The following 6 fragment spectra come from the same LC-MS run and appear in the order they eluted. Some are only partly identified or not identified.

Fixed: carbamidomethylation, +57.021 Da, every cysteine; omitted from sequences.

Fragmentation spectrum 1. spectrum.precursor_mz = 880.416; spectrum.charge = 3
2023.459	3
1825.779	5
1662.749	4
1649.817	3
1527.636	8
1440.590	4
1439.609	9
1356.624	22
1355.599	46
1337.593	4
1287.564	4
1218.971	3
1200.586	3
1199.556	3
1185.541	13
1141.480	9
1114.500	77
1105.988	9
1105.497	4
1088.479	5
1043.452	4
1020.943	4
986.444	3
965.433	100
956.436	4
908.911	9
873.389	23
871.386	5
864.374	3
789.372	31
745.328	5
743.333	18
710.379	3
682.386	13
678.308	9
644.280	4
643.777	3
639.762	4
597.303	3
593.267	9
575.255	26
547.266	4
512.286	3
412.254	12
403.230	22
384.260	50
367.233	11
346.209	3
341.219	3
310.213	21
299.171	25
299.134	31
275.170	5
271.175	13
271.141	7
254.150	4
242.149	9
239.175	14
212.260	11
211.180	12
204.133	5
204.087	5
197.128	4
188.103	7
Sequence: GLAGLP[Oxidation]GQP[Oxidation]GPP[Oxidation]GHP[Oxidation]GPP[Oxidation]GEP[Oxidation]GTDGAAGK, probability 70%
Peak labels:
- 204.133: y2
- 242.149: b3
- 271.175: a4
- 275.170: y3
- 299.134: P[Oxidation]GQ internal
- 299.171: b4
- 346.209: y4
- 384.260: a5
- 403.230: y5
- 412.254: b5
- 575.255: P[Oxidation]GPP[Oxidation]GH internal
- 593.267: y13^2
- 678.308: y15^2
- 682.386: a8
- 710.379: b8
- 789.372: y9
- 871.386: y19-H2O^2
- 908.911: y20^2
- 956.436: y21-H2O^2
- 965.433: y21^2
- 1020.943: y22-NH3^2
- 1088.479: y12
- 1105.497: y24-H2O^2
- 1105.988: y24-NH3^2
- 1114.500: y24^2
- 1185.541: y13
- 1199.556: y26^2
- 1337.593: y15-H2O
- 1355.599: y15
- 1662.749: y18

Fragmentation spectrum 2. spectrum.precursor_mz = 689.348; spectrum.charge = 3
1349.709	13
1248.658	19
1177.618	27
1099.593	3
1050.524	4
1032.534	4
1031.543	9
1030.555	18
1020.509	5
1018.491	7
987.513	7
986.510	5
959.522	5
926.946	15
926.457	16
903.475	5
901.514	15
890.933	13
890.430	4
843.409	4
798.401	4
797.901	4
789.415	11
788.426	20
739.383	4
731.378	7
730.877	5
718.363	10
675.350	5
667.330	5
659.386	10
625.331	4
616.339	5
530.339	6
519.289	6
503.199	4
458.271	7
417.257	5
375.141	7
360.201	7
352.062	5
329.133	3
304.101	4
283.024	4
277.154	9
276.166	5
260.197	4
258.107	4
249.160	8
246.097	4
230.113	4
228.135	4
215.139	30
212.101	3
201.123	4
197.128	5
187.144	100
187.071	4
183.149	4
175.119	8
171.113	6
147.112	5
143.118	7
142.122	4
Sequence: TLAGEN[Deamidated]QTAFEIEELNRK as its M+2 isotope, probability 85%
Matched intensity: 55% | From protein: Laminin subunit gamma-1 (LAMC1, P11047) | Residues: 1218-1235 | Order taken from the database: T1-L2, A3-N6, N16-R17
Peak labels:
- 147.112: y1
- 187.071: GE internal
- 187.144: a2
- 197.128: b2-H2O
- 212.101: QT-H2O internal
- 215.139: b2
- 228.135: LN internal
- 230.113: QT internal
- 258.107: AGE internal
- 417.257: y3
- 530.339: y4
- 659.386: y5
- 675.350: y11^2
- 730.877: y12-NH3^2
- 731.378: y12-NH3^2 isotope
- 739.383: y12^2
- 788.426: y6
- 901.514: y7
- 1030.555: y8
- 1177.618: y9
- 1248.658: y10
- 1349.709: y11

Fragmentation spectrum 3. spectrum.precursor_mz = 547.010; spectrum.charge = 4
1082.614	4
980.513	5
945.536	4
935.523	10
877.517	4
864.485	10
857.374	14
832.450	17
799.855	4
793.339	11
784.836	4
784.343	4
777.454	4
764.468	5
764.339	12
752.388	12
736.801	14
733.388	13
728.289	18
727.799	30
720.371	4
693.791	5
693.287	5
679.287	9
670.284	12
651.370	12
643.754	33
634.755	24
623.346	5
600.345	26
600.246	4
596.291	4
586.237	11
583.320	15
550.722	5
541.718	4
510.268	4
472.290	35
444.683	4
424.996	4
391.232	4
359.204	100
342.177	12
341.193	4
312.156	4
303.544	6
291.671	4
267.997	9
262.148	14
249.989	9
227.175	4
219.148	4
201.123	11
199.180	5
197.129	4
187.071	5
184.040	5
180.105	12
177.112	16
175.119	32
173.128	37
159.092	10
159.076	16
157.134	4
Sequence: DAPDHQELNLDVSLQLPSR and a calcium ion in place of two protons (+37.947 Da), position not fixed by the fragments, probability 90%
From protein: Complement C3 (C3, P01024) | Residues: 1285-1303
Peak labels:
- 159.076: a2
- 173.128: SL-CO internal
- 175.119: y1
- 180.105: y3^2
- 187.071: b2
- 201.123: SL internal
- 262.148: y2
- 291.671: y5-H2O^2
- 341.193: y3-H2O
- 342.177: y3-NH3
- 359.204: y3
- 472.290: y4
- 583.320: y5-NH3
- 586.237: b10^2
- 600.345: y5
- 634.755: b11-H2O^2
- 643.754: b11^2
- 693.287: b12^2
- 693.791: b12^2 isotope
- 727.799: b13-H2O^2
- 728.289: b13-NH3^2
- 736.801: b13^2
- 784.343: b14-H2O^2
- 784.836: b14-NH3^2
- 793.339: b14^2
- 857.374: b15^2

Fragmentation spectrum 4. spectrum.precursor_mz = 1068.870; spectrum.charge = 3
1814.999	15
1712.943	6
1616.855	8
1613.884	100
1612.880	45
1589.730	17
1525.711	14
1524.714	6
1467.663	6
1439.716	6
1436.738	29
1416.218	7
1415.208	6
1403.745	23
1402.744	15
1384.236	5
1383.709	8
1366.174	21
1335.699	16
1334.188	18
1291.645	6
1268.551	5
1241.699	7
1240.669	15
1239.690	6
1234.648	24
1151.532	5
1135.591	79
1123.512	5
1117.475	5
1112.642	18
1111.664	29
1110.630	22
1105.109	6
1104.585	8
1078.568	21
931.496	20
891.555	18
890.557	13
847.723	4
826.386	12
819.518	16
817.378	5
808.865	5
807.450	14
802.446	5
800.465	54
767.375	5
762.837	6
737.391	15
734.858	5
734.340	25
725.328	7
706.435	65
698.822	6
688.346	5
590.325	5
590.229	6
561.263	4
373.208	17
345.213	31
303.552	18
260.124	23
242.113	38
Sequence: HQGTITVN[Deamidated]EEGTQATTVTTVGFMPLSTQVR, probability 80% / HQGTITVNEEGTQ[Deamidated]ATTVTTVGFMPLSTQVR, probability 5%
Too few site-determining ions to place the modification firmly.
From protein: Heparin cofactor 2 (SERPIND1, P05546) | Residues: 439-468
Peak labels (first sequence):
- 373.208: GTIT internal
- 590.325: y5
- 698.822: b13^2
- 725.328: b14-H2O^2
- 734.340: b14^2
- 737.391: b7
- 800.465: y7
- 826.386: b16-H2O^2
- 931.496: y8
- 1078.568: y9
- 1135.591: y10
- 1234.648: y11
- 1268.551: b12
- 1335.699: y12
- 1436.738: y13
- 1467.663: b14

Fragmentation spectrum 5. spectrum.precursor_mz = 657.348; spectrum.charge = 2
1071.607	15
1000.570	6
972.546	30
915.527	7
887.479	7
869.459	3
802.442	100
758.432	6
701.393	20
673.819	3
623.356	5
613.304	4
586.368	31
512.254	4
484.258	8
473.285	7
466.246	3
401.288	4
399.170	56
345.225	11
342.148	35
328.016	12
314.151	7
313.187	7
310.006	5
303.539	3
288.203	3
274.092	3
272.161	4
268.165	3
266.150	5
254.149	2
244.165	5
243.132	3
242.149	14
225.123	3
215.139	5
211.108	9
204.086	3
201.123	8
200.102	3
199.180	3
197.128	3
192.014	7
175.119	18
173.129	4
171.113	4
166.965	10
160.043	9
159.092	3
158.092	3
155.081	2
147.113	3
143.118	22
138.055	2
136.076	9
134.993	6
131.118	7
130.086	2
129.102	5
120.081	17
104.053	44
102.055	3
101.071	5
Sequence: LN[Ammonia-loss]MGITDLQGLR, probability 70%
Peak labels:
- 101.071: imm(Q)
- 104.053: imm(M)
- 143.118: GI-CO internal
- 158.092: y1-NH3
- 171.113: GI internal
- 175.119: y1
- 197.128: IT-H2O internal
- 211.108: b2
- 215.139: IT internal
- 242.149: LQ internal
- 254.149: GIT-H2O internal
- 272.161: GIT internal
- 288.203: y2
- 314.151: a3
- 342.148: b3
- 345.225: y3
- 399.170: b4
- 473.285: y4
- 484.258: a5
- 512.254: b5
- 586.368: y5
- 613.304: b6
- 701.393: y6
- 802.442: y7
- 915.527: y8
- 972.546: y9

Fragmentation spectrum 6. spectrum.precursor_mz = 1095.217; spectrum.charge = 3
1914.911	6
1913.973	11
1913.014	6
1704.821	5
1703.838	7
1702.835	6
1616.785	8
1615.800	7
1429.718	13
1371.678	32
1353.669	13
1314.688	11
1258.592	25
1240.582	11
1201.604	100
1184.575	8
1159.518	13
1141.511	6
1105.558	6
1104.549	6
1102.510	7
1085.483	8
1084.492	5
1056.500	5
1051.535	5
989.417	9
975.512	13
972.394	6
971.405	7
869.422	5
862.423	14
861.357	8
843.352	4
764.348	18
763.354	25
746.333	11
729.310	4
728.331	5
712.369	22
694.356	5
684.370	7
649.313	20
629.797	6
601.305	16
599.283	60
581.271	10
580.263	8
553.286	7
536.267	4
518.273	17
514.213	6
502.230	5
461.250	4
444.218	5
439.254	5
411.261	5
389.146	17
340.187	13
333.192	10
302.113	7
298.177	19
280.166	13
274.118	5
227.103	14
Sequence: QDSLSSQN[Deamidated]QLGVLPLSWDIPELVNMGQWK, probability 90%
Matched intensity: 84% | From protein: Complement C3 (C3, P01024) | Residues: 177-205 | Order taken from the database: Q1-Q7, P14-L15, W28-K29
Peak labels:
- 227.103: PE internal
- 274.118: SW internal
- 280.166: PLS-H2O internal
- 298.177: PLS internal
- 302.113: WD internal
- 333.192: y2
- 340.187: IPE internal
- 389.146: SWD internal
- 411.261: LPLS internal
- 439.254: PELV internal
- 461.250: y3
- 502.230: LSWD internal
- 514.213: b5-NH3
- 518.273: y4
- 599.283: PLSWD internal
- 601.305: y10^2
- 649.313: y5
- 712.369: PLSWDI internal
- 728.331: b7-H2O
- 729.310: b7-NH3
- 746.333: b7
- 763.354: y6
- 843.352: b8-H2O
- 861.357: b8
- 862.423: y7
- 971.405: b9-H2O
- 972.394: b9-NH3
- 975.512: y8
- 989.417: b9
- 1084.492: b10-H2O
- 1085.483: b10-NH3
- 1102.510: b10
- 1104.549: y9
- 1105.558: y9 isotope
- 1141.511: b11-H2O
- 1159.518: b11
- 1184.575: y10-NH3
- 1201.604: y10
- 1240.582: b12-H2O
- 1258.592: b12
- 1314.688: y11
- 1353.669: b13-H2O
- 1371.678: b13
- 1429.718: y12
- 1615.800: y13
- 1702.835: y14
- 1703.838: y14 isotope

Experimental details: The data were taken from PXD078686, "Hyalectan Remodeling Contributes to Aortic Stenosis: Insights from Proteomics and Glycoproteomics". Source species: Homo sapiens. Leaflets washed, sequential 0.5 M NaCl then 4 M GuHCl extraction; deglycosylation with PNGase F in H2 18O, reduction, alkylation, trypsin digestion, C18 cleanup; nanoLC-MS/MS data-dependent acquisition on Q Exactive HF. Experimental condition: material: aortic valve leaflet; extract: 4 M guanidine hydrochloride extract (core matrisome), deglycosylated. Proteins were proteolysed with trypsin. Acquisition: HCD on Q Exactive HF.